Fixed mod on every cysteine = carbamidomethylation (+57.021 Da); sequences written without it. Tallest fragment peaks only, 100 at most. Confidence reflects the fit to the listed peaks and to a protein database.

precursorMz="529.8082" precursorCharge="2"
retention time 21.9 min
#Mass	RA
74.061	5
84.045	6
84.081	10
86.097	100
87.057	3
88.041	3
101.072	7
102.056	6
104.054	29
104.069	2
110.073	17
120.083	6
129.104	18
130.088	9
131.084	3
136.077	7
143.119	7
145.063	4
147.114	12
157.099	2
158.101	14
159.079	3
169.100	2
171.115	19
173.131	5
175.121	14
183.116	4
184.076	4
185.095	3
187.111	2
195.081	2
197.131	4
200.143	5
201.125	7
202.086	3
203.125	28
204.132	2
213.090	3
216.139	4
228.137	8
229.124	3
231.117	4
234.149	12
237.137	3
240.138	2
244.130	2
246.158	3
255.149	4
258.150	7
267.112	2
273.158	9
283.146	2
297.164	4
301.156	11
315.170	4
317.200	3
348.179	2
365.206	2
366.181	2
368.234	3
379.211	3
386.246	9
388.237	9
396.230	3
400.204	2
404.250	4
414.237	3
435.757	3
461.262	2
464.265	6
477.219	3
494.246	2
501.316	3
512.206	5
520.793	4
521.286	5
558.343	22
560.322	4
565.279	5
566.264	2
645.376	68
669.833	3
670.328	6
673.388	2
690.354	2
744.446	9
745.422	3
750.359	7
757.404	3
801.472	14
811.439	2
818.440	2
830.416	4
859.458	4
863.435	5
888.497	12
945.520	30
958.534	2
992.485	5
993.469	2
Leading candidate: IGSGVSGLAAAR
Certainty: 99%
Formula: C44H79N15O15
Precursor mass error: +13.1 ppm
Bond coverage: 11 of 11
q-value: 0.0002
From protein: Lysine-specific histone demethylase 1A (KDM1A, O60341)
Position in protein: 284-295
Protein's organism: Homo sapiens
Neutral mass: 1057.602 Da
Peptide ends: one end was not made by the enzyme
Labelled peaks: {"86.097": "immonium L/I", "645.376": "y_7", "945.520": "y_11", "558.343": "y_6", "171.115": "b_2", "129.104": "internal GV-CO", "801.472": "y_9", "175.121": "y_1", "888.497": "y_10", "301.156": "internal GSGV", "388.237": "y_4", "744.446": "y_8", "386.246": "a_5", "143.119": "a_2", "258.150": "b_3", "464.265": "y_11-H2O^2+", "521.286": "prec-NH3^2+", "145.063": "internal GS", "520.793": "prec-H2O^2+", "297.164": "b_4-H2O", "184.076": "internal GSG-H2O", "315.170": "b_4", "501.316": "y_5", "317.200": "y_3", "396.230": "b_5-H2O", "202.086": "internal GSG", "414.237": "b_5", "246.158": "y_2", "187.111": "internal VS", "169.100": "internal VS-H2O", "244.130": "internal SGV", "157.099": "internal GV", "240.138": "b_3-H2O"}

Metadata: Biological source: Homo sapiens. Experimental condition: strain: HK-2; material: cells. Enzyme: trypsin. Acquisition details: instrument Q Exactive, fragmentation HCD.